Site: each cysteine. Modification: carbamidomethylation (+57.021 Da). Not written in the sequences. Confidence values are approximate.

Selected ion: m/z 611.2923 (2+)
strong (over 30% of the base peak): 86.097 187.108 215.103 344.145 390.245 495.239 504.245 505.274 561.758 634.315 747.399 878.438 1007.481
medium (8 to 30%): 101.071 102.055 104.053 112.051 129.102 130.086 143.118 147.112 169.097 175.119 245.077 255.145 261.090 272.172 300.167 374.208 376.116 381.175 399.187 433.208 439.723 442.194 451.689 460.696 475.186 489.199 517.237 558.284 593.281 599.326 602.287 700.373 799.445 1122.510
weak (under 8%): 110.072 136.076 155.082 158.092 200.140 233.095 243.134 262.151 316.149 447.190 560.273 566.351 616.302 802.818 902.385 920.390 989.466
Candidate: VDEMLEDSRK
Match confidence: secure
Mods: none; Formula: C49H84N14O20S; Monoisotopic mass: 1220.5707 Da; Matched intensity: 75%; Neutral mass: 1220.570 Da
Matched peaks: 86.097 = imm. L/I, 102.055 = imm. E, 104.053 = imm. M, 129.102 = y1-H2O, 130.086 = y1-NH3, 147.112 = y1, 187.108 = a2, 215.103 = b2, 233.095 = int EM-CO, 243.134 = int LE, 245.077 = int DE, 261.090 = int EM, 316.149 = a3, 344.145 = b3, 376.116 = int DEM, 390.245 = y3, 439.723 = y7^2, 447.190 = a4, 475.186 = b4, 489.199 = int DEML, 495.239 = y8-H2O^2, 504.245 = y8^2, 505.274 = y4, 561.758 = y9^2, 602.287 = p-H2O^2, 616.302 = y5-H2O, 634.315 = y5, 747.399 = y6, 878.438 = y7, 989.466 = y8-H2O, 1007.481 = y8, 1122.510 = y9
Apparently also in the isolation window: EHTHGETQLVTPQQAR, 3+, precursor 611.31. Ions: 175.119 = y1, 599.326 = y5, 700.373 = y6, 799.445 = y7, 920.390 = b8

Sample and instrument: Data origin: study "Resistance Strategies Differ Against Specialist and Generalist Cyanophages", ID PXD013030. Recorded for this sample: organism: Synechococcus; treatment: cyanophage infection. Protein cleavage by trypsin. The peptide ions were fragmented by HCD; the mass spectrometer was Q Exactive.